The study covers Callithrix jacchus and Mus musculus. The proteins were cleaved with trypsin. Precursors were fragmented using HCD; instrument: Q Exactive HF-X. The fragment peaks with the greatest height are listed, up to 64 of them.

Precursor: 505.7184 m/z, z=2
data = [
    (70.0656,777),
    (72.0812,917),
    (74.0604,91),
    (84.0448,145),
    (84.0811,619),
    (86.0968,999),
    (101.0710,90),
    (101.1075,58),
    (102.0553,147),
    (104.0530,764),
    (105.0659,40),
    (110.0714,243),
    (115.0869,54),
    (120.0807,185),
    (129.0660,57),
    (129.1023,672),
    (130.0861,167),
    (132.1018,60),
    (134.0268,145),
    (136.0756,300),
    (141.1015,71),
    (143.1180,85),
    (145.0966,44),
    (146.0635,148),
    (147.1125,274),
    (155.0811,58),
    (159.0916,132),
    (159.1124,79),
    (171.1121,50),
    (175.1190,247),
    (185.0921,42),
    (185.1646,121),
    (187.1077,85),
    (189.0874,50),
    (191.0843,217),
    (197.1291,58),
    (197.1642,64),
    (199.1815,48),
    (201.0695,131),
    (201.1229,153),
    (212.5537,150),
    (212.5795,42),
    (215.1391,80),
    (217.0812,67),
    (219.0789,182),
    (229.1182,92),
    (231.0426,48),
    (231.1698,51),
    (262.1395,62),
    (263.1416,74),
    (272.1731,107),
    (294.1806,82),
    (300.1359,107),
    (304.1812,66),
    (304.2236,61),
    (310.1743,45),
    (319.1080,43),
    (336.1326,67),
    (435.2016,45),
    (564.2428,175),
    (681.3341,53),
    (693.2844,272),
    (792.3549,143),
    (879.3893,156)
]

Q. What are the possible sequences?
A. MSVEEVC[Carboxymethyl]R [almost certain]

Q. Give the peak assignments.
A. 72.08 [immonium V]; 84.04 [immonium E-H2O]; 102.06 [immonium E]; 104.05 [immonium M]; 175.12 [y1]; 191.08 [a2]; 201.07 [b2-H2O]; 219.08 [b2]; 300.14 [b3-H2O]; 319.11 [y2-NH3]; 336.13 [y2]; 435.20 [y3]; 564.24 [y4]; 693.28 [y5]; 792.35 [y6]; 879.39 [y7]

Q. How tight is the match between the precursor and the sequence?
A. Against the calculated m/z of 505.7177, the error is +1.4 ppm.

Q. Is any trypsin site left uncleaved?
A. None.

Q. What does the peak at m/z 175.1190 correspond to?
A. Ion y1 is the peak at m/z 175.1190: the last residue (R), charge 1+.